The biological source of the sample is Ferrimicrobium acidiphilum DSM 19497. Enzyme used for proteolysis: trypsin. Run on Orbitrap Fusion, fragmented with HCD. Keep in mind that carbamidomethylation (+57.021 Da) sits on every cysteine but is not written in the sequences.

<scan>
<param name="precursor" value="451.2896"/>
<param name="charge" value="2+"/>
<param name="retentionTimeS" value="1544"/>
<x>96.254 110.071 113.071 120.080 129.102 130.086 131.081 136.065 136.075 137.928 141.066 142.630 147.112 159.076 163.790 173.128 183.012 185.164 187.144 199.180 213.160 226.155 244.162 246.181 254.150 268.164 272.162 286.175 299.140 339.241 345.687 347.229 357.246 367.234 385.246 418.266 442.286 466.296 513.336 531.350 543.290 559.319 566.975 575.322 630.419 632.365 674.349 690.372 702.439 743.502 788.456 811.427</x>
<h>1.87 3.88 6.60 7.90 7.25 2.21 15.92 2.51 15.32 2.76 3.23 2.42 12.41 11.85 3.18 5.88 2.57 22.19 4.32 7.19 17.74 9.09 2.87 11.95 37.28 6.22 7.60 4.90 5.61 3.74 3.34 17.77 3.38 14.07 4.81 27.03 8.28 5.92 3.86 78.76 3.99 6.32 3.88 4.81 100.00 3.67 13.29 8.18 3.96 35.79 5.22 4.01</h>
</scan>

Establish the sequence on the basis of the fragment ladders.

Precursor at m/z 451.2896 and 2+, hence neutral mass 900.565 Da.

The y ions, taken from the C-terminus, build up from water plus a proton (19.018):
y1 147.112: +128.094 = K
y2 246.181: +99.069 = V
y3 347.229: +101.048 = T
y4 418.266: +71.037 = A
y5 531.350: +113.084 = L/I
y6 630.419: +99.069 = V
y7 743.502: +113.083 = L/I
Going from the last y ion to the whole peptide (MH+): 158.07 = a gap that could be A + S, or G + T

Reading the b ions from the N-terminus, with a proton (1.007) as the start:
b2 159.076: +158.069 = a gap that could be A + S, or G + T
b3 272.162: +113.086 = L/I

Sequence with mass gaps: <158.069>LVLATVK. Mass does not tell L from I, so L stands for either.

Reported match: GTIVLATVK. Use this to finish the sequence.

GT accounts for the 158.069 gap (calc. 158.069).
The peptide's calculated mass is 900.564 Da.

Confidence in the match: 99%
Identified fragments: y1-H2O (129.102); y1-NH3 (130.086); a2 (131.081); b2-H2O (141.066); y1 (147.112); b2 (159.076); internal-IV-CO (185.164); internal-IV (213.160); a3 (244.162); y2 (246.181); b3-H2O (254.150); internal-LAT-H2O (268.164); b3 (272.162); internal-LAT (286.175); y3 (347.229); internal-VLAT (385.246); y4 (418.266); p-H2O++ (442.286); y5-H2O (513.336); y5 (531.350); y6 (630.419); y7 (743.502)